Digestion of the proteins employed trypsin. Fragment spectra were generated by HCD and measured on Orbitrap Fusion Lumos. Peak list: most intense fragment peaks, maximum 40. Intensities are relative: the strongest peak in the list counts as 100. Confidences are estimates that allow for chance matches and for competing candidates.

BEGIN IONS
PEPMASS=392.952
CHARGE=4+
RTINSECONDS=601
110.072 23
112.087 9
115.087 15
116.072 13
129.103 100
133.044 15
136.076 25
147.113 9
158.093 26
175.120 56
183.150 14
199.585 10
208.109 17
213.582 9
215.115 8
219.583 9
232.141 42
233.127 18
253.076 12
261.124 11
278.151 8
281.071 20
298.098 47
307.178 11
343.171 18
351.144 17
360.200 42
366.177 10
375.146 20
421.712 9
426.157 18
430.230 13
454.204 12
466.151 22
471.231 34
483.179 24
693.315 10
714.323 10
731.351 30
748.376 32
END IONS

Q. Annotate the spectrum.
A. y1 175.120 | y2 232.141 | y3 360.200 | y6 748.376 | b2 298.098 | b3 426.157 | b3++ 213.582 | b4 483.179 | b6 693.315 | y1-NH3 158.093 | y2-NH3 215.115 | y3-NH3 343.171 | y4-NH3 471.231 | y6-NH3 731.351 | y6-NH3++ 366.177 | y7-NH3++ 430.230 | b4-NH3 466.151 | a1 133.044 | int PY-CO 233.127 | int PY 261.124 | immonium H 110.072 | immonium R-NH3 112.087 | immonium Y 136.076

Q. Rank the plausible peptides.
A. C(+57.02)HQGPIKPYQQGR
ID confidence: near certain

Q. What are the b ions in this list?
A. b2, b3, b4 and b6.

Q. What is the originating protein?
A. Nuclear pore complex protein Nup153 (NUP153, P49790), residues 21 to 33.